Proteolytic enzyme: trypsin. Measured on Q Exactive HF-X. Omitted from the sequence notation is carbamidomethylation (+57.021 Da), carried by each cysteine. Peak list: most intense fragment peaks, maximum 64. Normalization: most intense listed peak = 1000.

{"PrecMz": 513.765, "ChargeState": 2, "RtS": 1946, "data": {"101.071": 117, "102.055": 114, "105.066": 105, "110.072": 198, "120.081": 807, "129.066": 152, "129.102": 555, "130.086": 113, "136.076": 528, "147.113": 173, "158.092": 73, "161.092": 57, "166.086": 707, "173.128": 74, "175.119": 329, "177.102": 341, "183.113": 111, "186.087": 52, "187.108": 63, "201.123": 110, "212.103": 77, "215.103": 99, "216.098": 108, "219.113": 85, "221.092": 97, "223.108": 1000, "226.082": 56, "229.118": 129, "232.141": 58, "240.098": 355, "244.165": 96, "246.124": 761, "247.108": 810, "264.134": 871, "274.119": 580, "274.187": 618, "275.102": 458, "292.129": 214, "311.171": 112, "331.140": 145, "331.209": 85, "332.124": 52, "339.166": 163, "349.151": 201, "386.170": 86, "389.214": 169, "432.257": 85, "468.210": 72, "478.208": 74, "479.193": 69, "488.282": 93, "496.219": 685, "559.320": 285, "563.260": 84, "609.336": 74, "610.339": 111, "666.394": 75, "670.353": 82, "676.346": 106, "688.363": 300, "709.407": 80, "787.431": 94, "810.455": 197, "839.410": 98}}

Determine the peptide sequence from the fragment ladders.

The precursor is at m/z 513.765, its charge is 2+, and its neutral mass is 1025.515 Da.

The y series goes from the C-terminus, and its starting value is water plus a proton (19.018):
y1 175.119: +156.101 = R
y2 274.187: +99.068 = V
y3 389.214: +115.027 = D
y4 488.282: +99.068 = V
y5 559.320: +71.038 = A
y6 688.363: +129.043 = E
y7 787.431: +99.068 = V
Difference between MH+ and the last y ion: 239.09 = a gap of unknown composition

Series: b; read from: N-terminus; start: a proton (1.007):
b 240.098: +239.091 = a gap of unknown composition
b 339.166: +99.068 = V
b 468.210: +129.044 = E

The steps fix [gap 239.091]VEAVDVR, where a mass stands for residues that they leave open.

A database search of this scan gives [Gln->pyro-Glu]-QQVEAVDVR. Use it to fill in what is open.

239.091 = [Gln->pyro-Glu]-QQ (calculated 239.091)
Whole peptide: calculated 1025.514 Da, measured 1025.515.

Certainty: confident
Annotated peaks: y1 175.119, y2 274.187, y3 389.214, y4 488.282, y5 559.320, y6 688.363, y7 787.431, b2 240.098, b3 339.166, b4 468.210, y1-NH3 158.092, y6-H2O 670.353, a2 212.103, a3 311.171, imm. Q 101.071, imm. E 102.055